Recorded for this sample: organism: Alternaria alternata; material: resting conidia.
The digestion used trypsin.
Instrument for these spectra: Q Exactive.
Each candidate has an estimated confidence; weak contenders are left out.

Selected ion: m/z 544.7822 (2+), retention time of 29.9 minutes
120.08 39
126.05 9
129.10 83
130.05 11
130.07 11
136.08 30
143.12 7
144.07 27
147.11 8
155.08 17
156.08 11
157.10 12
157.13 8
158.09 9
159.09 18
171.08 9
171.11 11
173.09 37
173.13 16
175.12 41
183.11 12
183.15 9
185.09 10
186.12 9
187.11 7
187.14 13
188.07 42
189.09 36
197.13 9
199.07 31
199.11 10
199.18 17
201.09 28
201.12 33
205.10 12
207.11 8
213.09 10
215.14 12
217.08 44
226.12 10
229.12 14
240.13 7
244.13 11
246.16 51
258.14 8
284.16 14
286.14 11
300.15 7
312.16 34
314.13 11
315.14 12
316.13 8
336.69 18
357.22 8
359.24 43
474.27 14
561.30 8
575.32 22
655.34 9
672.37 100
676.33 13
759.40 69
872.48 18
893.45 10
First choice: DTLSPTDLAR - very strong
Chemical formula: C45H77N13O18
Intensity explained: 56%
Cleavages seen: 8 of 9
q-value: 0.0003
Neutral mass: 1087.550 Da
Residues whose order the peaks leave open: D1-T2
Assignments: 157.10 [internal SP-CO] | 158.09 [y1-NH3] | 171.11 [internal PT-CO] | 173.13 [internal LS-CO] | 175.12 [y1] | 183.11 [internal LS-H2O] | 185.09 [internal SP] | 187.14 [internal TL-CO] | 189.09 [a2] | 197.13 [internal TL-H2O] | 199.07 [b2-H2O] | 199.11 [internal PT] | 201.12 [internal LS] | 215.14 [internal TL] | 217.08 [b2] | 229.12 [internal DL] | 246.16 [y2] | 286.14 [internal SPT] | 300.15 [internal DLA] | 312.16 [b3-H2O] | 314.13 [internal PTD] | 336.69 [y6 2+] | 359.24 [y3] | 474.27 [y4] | 575.32 [y5] | 655.34 [y6-NH3] | 672.37 [y6] | 759.40 [y7] | 872.48 [y8]